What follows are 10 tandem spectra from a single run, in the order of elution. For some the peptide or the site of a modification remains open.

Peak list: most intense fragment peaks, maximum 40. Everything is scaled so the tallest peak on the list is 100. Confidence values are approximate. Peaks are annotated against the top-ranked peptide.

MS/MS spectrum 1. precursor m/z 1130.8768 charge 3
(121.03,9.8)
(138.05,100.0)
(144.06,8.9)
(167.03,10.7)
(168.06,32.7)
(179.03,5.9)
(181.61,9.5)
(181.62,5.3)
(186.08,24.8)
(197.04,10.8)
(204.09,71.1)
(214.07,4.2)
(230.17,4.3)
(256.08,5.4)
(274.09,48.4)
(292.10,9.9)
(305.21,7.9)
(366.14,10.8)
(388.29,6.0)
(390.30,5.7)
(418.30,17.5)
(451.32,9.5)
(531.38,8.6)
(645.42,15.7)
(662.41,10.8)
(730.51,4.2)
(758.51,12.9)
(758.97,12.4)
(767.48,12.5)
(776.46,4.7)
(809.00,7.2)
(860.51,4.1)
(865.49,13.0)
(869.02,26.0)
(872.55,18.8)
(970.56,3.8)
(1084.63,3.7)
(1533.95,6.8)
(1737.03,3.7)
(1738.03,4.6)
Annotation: 451.32 y1 | 662.41 y3 | 776.46 y4 | 418.30 b1 | 531.38 b2 | 645.42 b3 | 758.51 b4 | 872.55 b5 | 390.30 a1 | 730.51 a4 | 138.05 ox HexNAc fragment | 144.06 ox HexNAc fragment | 168.06 ox HexNAc-2H2O | 186.08 ox HexNAc-H2O | 204.09 ox HexNAc | 274.09 ox NeuAc-H2O | 292.10 ox NeuAc | 366.14 ox HexHexNAc | 767.48 Y0++ | 869.02 Y1++ | 970.56 Y2++ | 1533.95 Y0 | 1737.03 Y1 | 305.21 cleaved tag | 1738.03 Y1 isotope
Peptide: [+304.2071]-LLNINPNK[+304.2071] plus an N-glycan near 1857 Da; its composition is open (prob. 90%)
Observed mass: 3389.609 Da

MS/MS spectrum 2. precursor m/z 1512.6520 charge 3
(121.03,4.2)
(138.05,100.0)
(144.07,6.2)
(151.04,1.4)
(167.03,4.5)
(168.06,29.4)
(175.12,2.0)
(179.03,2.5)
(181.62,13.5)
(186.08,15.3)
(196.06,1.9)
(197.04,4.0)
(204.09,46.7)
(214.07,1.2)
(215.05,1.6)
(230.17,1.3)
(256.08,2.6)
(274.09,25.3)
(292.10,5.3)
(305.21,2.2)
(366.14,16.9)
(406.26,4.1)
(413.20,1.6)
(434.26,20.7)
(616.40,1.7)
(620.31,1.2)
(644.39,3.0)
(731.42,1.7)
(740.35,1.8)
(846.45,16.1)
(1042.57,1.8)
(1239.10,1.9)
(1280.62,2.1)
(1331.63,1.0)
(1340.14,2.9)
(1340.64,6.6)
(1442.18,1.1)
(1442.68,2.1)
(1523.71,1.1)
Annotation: no ion series assigned
Peptide: no reliable match
Observed mass: 4534.934 Da

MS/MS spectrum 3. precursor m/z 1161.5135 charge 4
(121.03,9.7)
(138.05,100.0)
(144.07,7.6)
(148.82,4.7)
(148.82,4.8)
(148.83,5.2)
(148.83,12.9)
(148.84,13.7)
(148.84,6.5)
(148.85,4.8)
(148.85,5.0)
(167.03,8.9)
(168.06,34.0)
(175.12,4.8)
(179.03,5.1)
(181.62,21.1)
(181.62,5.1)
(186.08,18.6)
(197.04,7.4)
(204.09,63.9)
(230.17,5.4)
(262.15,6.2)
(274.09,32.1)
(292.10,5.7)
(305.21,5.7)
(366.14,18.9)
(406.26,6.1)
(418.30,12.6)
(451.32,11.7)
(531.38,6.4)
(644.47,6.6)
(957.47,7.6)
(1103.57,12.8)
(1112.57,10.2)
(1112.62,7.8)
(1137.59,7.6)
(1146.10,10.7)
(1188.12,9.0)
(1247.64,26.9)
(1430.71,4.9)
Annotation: 175.12 y1 | 957.47 y9 | 418.30 b1 | 531.38 b2 | 644.47 b3 | 138.05 ox HexNAc fragment | 144.07 ox HexNAc fragment | 168.06 ox HexNAc-2H2O | 186.08 ox HexNAc-H2O | 204.09 ox HexNAc | 274.09 ox NeuAc-H2O | 292.10 ox NeuAc | 366.14 ox HexHexNAc | 1146.10 Y0++ | 1247.64 Y1++ | 305.21 cleaved tag
Peptide: [+304.2071]-ILLTC[+57.0215]SLNDSATEVTGHR, glycosylated (about 2352 Da of glycan, composition uncertain) (prob. 90%)
Observed mass: 4642.025 Da

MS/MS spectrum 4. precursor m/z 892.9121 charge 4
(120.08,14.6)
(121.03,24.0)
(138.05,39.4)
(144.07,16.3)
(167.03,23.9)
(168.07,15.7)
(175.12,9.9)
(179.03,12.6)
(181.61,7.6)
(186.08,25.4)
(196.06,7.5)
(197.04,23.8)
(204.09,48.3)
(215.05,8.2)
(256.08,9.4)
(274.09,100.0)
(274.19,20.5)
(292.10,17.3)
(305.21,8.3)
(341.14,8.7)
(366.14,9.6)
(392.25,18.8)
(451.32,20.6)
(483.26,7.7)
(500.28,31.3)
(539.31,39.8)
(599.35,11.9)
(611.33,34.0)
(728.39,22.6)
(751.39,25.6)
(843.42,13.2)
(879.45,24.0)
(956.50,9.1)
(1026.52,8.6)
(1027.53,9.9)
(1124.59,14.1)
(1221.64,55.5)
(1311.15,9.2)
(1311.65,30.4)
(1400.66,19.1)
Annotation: 175.12 y1 | 274.19 y2 | 500.28 y4 | 599.35 y5 | 728.39 y6 | 843.42 y7 | 956.50 y8 | 1027.53 y9 | 1124.59 y10 | 1221.64 y11 | 611.33 y11++ | 392.25 b1 | 539.31 b2 | 751.39 b4 | 879.45 b5 | 1026.52 b6 | 1400.66 b10 | 483.26 y4-NH3 | 138.05 ox HexNAc fragment | 144.07 ox HexNAc fragment | 168.07 ox HexNAc-2H2O | 186.08 ox HexNAc-H2O | 204.09 ox HexNAc | 274.09 ox NeuAc-H2O | 292.10 ox NeuAc | 366.14 ox HexHexNAc | 1311.15 Y0++ | 341.14 internal PDQ | 120.08 immonium F | 305.21 cleaved tag
Peptide: [+304.2071]-SFPDQFSTGEPPALDEVPEVR and O-linked sugar of composition HexNAc1Hex1NeuAc2 (+947.323 Da), position not fixed by the fragments (prob. 90%)
Observed mass: 3567.619 Da

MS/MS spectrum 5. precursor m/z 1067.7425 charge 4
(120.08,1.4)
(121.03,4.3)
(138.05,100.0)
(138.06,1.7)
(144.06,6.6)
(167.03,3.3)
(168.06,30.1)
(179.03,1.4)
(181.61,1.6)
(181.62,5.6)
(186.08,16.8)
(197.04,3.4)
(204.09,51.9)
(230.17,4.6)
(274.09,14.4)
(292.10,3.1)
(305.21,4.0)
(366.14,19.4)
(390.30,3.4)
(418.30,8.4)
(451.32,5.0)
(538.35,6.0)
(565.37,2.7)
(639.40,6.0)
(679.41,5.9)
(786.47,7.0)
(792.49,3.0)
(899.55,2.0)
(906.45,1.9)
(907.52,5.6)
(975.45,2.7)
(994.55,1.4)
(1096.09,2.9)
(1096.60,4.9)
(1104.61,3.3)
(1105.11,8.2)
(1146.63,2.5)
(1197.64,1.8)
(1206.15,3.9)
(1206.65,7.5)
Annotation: 451.32 y1 | 538.35 y2 | 639.40 y3 | 786.47 y4 | 899.55 y5 | 418.30 b1 | 565.37 b2 | 679.41 b3 | 792.49 b4 | 907.52 b5 | 994.55 b6 | 1197.64 y9-NH3 | 390.30 a1 | 138.05 ox HexNAc fragment | 144.06 ox HexNAc fragment | 168.06 ox HexNAc-2H2O | 186.08 ox HexNAc-H2O | 204.09 ox HexNAc | 274.09 ox NeuAc-H2O | 292.10 ox NeuAc | 366.14 ox HexHexNAc | 1104.61 Y0++ | 1206.15 Y1++ | 120.08 immonium F | 305.21 cleaved tag | 1105.11 Y0++ isotope | 1206.65 Y1++ isotope
Peptide: [+304.2071]-IFNIDSGNGSIFTSK[+304.2071] carrying about 2060 Da of N-glycan of unsettled composition (prob. 90%)
Observed mass: 4266.941 Da

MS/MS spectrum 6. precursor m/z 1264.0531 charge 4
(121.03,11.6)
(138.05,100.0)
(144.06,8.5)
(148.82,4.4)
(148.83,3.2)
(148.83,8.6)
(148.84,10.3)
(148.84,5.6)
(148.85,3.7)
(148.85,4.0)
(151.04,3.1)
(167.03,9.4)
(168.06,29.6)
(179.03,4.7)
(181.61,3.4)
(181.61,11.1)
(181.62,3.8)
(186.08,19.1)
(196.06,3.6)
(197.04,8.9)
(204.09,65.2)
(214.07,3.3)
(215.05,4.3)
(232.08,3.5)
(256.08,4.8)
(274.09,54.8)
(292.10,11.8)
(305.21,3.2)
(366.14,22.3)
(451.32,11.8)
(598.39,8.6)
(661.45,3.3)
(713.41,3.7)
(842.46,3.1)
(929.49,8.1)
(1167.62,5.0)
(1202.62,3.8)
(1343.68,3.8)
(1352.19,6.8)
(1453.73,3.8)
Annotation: no ion series assigned
Peptide: none found
Observed mass: 5052.183 Da

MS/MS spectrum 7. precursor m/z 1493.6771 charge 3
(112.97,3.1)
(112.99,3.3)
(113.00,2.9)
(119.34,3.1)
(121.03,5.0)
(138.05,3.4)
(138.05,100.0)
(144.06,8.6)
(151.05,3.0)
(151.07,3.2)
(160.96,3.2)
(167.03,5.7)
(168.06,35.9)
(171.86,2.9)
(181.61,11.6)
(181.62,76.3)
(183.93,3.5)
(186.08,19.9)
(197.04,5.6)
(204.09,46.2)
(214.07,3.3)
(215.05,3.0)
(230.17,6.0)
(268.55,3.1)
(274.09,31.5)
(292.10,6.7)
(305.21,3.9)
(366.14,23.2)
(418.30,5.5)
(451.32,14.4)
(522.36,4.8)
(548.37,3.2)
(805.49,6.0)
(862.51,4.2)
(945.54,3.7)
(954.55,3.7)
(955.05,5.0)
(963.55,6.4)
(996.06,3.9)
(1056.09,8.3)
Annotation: 451.32 y1 | 522.36 y2 | 805.49 y4 | 862.51 y5 | 963.55 y6 | 418.30 b1 | 945.54 b6 | 138.05 ox HexNAc fragment | 144.06 ox HexNAc fragment | 168.06 ox HexNAc-2H2O | 186.08 ox HexNAc-H2O | 204.09 ox HexNAc | 274.09 ox NeuAc-H2O | 292.10 ox NeuAc | 366.14 ox HexHexNAc | 954.55 Y0++ | 1056.09 Y1++ | 305.21 cleaved tag | 955.05 Y0++ isotope
Peptide: [+304.2071]-LGGWN[+2569.9046]ITGPWAK[+304.2071] picked at isotope +1 (prob. 90%)
Monoisotopic mass: 4476.9961 Da; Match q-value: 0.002; Observed mass: 4478.009 Da (M+1 peak)

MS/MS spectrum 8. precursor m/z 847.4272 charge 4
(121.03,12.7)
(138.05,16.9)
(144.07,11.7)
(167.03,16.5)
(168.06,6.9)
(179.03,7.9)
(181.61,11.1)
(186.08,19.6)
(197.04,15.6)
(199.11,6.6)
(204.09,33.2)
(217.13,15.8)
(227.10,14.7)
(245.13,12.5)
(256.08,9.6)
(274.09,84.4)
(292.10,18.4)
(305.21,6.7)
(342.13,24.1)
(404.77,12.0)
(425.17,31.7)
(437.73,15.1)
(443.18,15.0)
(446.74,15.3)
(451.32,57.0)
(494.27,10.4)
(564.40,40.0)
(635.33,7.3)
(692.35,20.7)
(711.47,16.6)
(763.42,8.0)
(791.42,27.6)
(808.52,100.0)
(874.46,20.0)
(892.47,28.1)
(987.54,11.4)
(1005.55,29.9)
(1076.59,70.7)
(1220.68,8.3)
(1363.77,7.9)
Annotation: no ion series assigned
Peptide: unidentified
Observed mass: 3385.680 Da

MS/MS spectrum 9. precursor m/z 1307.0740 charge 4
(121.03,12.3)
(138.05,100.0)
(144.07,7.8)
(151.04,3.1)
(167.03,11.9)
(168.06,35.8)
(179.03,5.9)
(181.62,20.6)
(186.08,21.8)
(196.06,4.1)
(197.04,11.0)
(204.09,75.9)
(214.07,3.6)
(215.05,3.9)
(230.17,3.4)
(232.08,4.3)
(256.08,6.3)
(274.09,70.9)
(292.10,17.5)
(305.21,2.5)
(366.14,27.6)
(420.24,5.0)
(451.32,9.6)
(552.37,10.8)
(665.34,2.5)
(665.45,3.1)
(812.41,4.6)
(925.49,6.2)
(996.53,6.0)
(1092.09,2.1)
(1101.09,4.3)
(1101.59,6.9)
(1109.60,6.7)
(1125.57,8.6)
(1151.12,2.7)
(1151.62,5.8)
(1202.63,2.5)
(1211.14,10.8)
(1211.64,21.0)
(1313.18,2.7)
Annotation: 451.32 y1 | 552.37 y2 | 665.45 y3 | 420.24 b1 | 665.34 b4 | 812.41 b5 | 925.49 b6 | 996.53 b7 | 1125.57 b8 | 138.05 ox HexNAc fragment | 144.07 ox HexNAc fragment | 168.06 ox HexNAc-2H2O | 186.08 ox HexNAc-H2O | 204.09 ox HexNAc | 274.09 ox NeuAc-H2O | 292.10 ox NeuAc | 366.14 ox HexHexNAc | 1109.60 Y0++ | 1211.14 Y1++ | 305.21 cleaved tag | 1211.64 Y1++ isotope
Peptide: [+304.2071]-DASSFLAEWQNITK[+304.2071] with an N-glycan of about 3007 Da, composition not settled (prob. 90%)
Observed mass: 5224.267 Da

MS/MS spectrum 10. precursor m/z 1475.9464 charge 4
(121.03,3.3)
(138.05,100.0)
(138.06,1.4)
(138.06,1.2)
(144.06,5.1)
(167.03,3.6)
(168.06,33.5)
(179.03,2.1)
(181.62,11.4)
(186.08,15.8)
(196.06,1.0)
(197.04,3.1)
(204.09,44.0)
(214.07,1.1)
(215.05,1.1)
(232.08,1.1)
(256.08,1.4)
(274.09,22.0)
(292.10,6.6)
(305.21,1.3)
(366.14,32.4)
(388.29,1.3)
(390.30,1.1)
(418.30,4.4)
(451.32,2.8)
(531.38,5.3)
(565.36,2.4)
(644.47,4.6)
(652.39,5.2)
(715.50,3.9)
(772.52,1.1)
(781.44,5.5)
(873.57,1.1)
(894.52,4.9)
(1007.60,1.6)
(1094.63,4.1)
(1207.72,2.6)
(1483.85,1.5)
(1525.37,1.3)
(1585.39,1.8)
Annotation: no ion series assigned
Peptide: unidentified
Observed mass: 5899.756 Da

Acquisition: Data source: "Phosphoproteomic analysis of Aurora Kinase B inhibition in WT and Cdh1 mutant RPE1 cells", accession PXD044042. Source species: Homo sapiens. The study asks how inhibition of Aurora kinase B with barasertib changes protein phosphorylation in wild-type and Cdh1 mutant RPE1 cells. Conditions were multiplexed with TMT16 labelling, and phosphopeptides were enriched and analysed; both runs hold the pooled labelled mix. Sample conditions: strain: RPE1; material: cells; tmt mix: wild type and Cdh1 mutant, barasertib and untreated. Protease: trypsin. The measurements used Orbitrap Eclipse as the mass spectrometer and HCD for fragmentation.